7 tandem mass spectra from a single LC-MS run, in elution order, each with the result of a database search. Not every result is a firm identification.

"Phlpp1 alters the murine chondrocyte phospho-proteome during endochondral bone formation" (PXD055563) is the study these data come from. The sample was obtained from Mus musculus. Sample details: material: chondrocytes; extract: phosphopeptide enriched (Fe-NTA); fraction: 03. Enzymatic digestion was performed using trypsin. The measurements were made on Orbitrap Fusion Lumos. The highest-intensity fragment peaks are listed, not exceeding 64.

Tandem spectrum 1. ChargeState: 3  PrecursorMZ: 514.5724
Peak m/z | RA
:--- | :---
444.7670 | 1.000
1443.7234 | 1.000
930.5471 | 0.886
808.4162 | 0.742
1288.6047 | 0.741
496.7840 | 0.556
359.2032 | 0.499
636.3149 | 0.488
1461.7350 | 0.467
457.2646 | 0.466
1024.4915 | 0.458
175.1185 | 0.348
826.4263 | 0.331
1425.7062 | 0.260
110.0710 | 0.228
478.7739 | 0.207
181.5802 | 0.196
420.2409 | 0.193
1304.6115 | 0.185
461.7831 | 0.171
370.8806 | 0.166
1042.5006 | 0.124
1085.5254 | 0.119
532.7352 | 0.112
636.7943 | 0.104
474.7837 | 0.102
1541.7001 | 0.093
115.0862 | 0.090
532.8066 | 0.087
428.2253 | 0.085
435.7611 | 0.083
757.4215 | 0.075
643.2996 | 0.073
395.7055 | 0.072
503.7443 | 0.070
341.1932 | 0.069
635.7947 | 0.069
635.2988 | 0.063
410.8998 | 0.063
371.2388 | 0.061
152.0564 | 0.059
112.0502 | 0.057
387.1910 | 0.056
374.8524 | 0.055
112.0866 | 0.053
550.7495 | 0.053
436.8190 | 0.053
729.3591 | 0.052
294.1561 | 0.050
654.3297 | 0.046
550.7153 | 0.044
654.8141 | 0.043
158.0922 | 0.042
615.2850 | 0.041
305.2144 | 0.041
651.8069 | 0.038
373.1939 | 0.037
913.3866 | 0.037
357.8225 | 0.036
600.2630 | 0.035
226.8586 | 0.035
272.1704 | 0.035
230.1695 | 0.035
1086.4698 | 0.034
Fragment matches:
y1: 175.12
y3: 359.20
b1: 420.24
b3: 636.31
b4^2: 387.19
y1-NH3: 158.09
y3-H2O: 341.19
y4-H3PO4: 428.23
y7-H3PO4: 808.42
y9-H3PO4: 1024.49
b7-H3PO4: 1085.53
prec: 1541.70
H immonium: 110.07
R-NH3 immonium: 112.09
tag ion: 305.21
Potential peptides:
- [TMTpro]-DTDHSRS[Phospho]PSR, 95%
Mass error: -0.1 ppm; Intensity explained: 29%

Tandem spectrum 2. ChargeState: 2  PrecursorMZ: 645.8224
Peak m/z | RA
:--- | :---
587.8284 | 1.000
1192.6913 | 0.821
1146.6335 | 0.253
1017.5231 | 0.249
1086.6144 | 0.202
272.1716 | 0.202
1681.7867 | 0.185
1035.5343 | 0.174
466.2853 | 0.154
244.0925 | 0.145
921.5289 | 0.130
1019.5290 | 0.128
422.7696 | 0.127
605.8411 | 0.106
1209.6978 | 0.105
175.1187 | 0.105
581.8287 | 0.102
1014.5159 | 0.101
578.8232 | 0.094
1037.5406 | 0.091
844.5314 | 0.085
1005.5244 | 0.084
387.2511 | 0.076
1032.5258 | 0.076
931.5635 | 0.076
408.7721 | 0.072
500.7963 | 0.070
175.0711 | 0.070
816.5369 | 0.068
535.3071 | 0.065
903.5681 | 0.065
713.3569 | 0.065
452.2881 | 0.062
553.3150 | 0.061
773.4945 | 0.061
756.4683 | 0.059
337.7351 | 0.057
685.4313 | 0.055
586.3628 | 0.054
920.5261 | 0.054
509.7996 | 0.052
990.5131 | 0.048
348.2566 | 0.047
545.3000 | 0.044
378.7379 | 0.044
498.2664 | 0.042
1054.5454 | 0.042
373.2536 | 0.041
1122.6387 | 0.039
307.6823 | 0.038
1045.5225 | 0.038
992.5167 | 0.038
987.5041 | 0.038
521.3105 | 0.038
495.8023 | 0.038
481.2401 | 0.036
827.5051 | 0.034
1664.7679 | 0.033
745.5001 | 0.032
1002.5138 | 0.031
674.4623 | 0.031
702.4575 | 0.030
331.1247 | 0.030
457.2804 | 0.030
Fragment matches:
b4: 702.46
b5: 773.49
b5^2: 387.25
b6: 844.53
b6^2: 422.77
b7: 931.56
b7^2: 466.29
b8^2: 509.80
y2-H3PO4: 175.07
b3-NH3: 586.36
b4-NH3: 685.43
b5-NH3: 756.47
b5-NH3^2: 378.74
b6-NH3: 827.51
b7-H2O^2: 457.28
b8-H2O^2: 500.80
a4: 674.46
a5: 745.50
a6: 816.54
a7: 903.57
Potential peptides:
- [TMTpro]-RAAVAASSS[Phospho]S, 65%
- [TMTpro]-RAAVAASSSS[Phospho], 20%
- [TMTpro]-RAAVAASS[Phospho]SS, 10%
Too few site-determining ions to place the modification firmly.

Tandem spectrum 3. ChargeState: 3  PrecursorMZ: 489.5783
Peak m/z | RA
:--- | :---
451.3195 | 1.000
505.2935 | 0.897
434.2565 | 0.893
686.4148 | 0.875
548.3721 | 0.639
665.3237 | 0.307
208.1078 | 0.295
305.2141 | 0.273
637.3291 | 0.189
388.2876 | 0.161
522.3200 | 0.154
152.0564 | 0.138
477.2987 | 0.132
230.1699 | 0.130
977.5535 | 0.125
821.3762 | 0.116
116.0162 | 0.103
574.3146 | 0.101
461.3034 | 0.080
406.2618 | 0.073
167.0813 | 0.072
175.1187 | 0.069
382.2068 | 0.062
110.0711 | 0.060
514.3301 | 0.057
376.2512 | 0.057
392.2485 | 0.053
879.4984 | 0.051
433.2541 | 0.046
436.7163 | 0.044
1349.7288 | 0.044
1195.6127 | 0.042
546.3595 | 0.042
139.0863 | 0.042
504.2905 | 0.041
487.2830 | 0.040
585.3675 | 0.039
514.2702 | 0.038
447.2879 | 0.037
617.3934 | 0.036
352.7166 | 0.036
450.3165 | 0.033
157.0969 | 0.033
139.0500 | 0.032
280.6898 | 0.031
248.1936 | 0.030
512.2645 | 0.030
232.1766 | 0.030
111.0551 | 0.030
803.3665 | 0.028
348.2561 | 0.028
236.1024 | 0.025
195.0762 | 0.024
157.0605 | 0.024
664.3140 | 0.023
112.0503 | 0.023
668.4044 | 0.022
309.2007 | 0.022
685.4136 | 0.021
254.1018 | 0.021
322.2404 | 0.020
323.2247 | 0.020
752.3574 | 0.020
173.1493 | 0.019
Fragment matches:
y1: 451.32
y2: 548.37
b1: 434.26
b2: 505.29
b3: 665.32
b4: 752.36
y3-H3PO4: 617.39
y3-H3PO4^2: 309.20
y4-H3PO4^2: 352.72
b2-H2O: 487.28
b5-H3PO4: 821.38
a1: 406.26
a2: 477.30
a3: 637.33
tag ion: 305.21
Potential peptides:
- [TMTpro]-EAC[Carbamidomethyl]SS[Phospho]PK[TMTpro], 99%
Mass error: -0.2 ppm; Intensity explained: 56%

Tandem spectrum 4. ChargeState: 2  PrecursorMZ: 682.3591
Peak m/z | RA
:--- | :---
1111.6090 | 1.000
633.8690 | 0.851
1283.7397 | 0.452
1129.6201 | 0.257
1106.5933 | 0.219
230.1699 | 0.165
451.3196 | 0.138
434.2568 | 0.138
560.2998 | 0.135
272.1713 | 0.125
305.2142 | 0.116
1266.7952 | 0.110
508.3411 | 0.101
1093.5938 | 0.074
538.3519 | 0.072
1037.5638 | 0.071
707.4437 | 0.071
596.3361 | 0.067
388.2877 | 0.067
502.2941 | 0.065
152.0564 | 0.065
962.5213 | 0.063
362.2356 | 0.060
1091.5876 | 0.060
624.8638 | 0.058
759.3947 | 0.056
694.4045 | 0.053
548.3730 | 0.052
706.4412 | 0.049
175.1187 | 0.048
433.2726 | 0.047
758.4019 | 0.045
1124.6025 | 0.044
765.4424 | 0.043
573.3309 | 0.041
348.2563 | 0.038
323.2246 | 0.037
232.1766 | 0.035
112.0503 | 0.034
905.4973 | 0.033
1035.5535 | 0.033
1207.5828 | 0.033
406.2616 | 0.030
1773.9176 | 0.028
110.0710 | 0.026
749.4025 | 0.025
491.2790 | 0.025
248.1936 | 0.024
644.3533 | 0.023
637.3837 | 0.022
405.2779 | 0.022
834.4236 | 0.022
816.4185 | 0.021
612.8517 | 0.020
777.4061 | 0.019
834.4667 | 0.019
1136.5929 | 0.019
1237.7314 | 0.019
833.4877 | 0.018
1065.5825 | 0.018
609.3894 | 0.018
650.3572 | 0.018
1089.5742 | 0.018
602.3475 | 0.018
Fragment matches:
y1: 451.32
y2: 538.35
y3: 609.39
y4: 706.44
b1: 434.26
b2: 491.28
b3-H3PO4: 560.30
a1: 406.26
tag ion: 305.21
Potential peptides:
- [TMTpro]-EGS[Phospho]PASK[TMTpro], 90%
Mass error: -0.4 ppm; Intensity explained: 12%

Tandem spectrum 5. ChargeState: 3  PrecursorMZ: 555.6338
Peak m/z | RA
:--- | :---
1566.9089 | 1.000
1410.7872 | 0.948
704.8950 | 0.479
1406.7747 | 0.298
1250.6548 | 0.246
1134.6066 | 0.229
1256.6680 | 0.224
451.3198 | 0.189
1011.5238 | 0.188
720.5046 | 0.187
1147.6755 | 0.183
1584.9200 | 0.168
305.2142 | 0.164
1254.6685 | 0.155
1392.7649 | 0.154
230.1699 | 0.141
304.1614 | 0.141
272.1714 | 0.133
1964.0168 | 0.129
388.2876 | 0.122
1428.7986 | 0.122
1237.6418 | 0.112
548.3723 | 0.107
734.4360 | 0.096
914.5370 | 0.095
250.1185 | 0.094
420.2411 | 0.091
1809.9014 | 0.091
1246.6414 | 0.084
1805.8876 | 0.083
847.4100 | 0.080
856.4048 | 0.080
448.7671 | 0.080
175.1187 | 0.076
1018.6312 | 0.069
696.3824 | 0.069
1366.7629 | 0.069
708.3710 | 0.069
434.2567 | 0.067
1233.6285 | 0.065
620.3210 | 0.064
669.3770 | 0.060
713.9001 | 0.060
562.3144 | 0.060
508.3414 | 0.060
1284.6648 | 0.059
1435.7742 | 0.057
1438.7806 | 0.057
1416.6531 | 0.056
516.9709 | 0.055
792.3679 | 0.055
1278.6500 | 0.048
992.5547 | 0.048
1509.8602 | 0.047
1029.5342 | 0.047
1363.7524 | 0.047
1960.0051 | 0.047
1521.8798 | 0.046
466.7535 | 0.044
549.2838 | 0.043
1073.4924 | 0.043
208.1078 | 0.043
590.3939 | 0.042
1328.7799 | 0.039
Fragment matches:
y1: 451.32
y3: 720.50
b1: 420.24
b2: 549.28
y2-NH3: 590.39
y7-H3PO4: 1018.63
y8-H3PO4: 1147.68
b6-H3PO4: 847.41
tag ion: 305.21
Potential peptides:
- [TMTpro]-DEGTGT[Phospho]LRK[TMTpro], 55%
- [TMTpro]-DEGT[Phospho]GTLRK[TMTpro], 35%
Too few site-determining ions to place the modification firmly.

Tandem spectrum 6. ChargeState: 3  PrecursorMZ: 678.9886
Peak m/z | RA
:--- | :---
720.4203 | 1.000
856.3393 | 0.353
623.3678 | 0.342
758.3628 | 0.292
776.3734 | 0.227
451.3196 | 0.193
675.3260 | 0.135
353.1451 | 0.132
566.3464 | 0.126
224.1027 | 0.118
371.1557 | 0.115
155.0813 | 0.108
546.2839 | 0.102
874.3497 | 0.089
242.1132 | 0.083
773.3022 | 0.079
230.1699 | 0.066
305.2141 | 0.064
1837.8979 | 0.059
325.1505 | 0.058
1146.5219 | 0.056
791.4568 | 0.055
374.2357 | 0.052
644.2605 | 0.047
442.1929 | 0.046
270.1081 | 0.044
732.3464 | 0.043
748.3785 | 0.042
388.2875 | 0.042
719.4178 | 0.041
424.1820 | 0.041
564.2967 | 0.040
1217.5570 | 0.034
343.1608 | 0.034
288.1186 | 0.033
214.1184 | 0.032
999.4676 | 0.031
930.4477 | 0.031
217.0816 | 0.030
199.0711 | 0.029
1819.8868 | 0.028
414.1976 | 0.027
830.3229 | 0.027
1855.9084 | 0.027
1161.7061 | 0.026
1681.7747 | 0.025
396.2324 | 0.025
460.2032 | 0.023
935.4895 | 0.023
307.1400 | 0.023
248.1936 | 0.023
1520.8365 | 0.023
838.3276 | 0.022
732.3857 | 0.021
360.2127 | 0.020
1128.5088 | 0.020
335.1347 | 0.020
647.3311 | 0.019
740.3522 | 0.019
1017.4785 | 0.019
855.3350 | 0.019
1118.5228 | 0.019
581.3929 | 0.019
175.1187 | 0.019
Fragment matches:
y1: 451.32
y2: 566.35
y3: 623.37
y4: 720.42
y5: 791.46
y5^2: 396.23
b3: 644.26
b4: 773.30
b5: 874.35
b3-H3PO4: 546.28
b4-H3PO4: 675.33
b5-H3PO4: 776.37
b5-H2O: 856.34
b7-H3PO4: 930.45
b8-H3PO4: 1017.48
b9-H3PO4: 1146.52
b10-H3PO4: 1217.56
int PG: 155.08
int SE-H2O: 199.07
int SE: 217.08
int PGS-H2O: 224.10
int PGS: 242.11
int PGD: 270.11
int SEA: 288.12
int TPGS: 343.16
int PGSE: 371.16
int PGSEA: 442.19
tag ion: 305.21
Potential peptides:
- [TMTpro]-S[Phospho]GDETPGSEAPGDK[TMTpro], 99%
Mass error: -0.0 ppm; Intensity explained: 71%

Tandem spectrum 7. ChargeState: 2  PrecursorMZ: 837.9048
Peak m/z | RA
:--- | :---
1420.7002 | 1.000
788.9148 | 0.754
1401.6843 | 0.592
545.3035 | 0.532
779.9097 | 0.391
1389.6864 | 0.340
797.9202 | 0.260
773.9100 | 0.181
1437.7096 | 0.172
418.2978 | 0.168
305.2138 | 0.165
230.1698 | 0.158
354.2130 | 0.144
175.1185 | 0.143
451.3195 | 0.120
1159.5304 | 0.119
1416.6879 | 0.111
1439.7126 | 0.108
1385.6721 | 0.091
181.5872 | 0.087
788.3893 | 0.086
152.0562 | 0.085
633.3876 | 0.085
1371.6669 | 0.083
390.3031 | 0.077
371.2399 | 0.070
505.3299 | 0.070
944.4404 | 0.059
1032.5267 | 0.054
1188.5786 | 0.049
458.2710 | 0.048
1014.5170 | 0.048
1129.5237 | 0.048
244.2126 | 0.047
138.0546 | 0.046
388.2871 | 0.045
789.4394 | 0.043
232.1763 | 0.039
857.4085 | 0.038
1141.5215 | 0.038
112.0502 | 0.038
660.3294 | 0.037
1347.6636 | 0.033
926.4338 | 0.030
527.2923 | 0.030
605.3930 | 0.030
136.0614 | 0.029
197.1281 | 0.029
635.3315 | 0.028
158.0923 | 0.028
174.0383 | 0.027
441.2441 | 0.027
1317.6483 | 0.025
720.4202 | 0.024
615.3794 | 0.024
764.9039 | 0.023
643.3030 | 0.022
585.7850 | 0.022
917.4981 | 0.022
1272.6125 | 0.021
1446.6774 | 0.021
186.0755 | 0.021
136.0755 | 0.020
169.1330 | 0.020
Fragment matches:
y1: 175.12
y3: 371.24
y4: 458.27
y5: 545.30
y6: 660.33
y7: 788.39
b1: 418.30
b2: 505.33
b3: 633.39
b4: 720.42
y1-NH3: 158.09
y3-NH3: 354.21
y4-NH3: 441.24
y5-H2O: 527.29
y6-NH3: 643.30
y8-H3PO4: 857.41
y9-H3PO4: 944.44
y11-H3PO4: 1159.53
b3-H2O: 615.38
b5-H3PO4: 789.44
b6-H3PO4: 917.50
b7-H3PO4: 1032.53
a1: 390.30
a3: 605.39
prec-H3PO4^2: 788.91
tag ion: 305.21
Potential peptides:
- [TMTpro]-LSQSS[Phospho]QDSSPVR, 98%
Mass error: +0.2 ppm; Intensity explained: 39%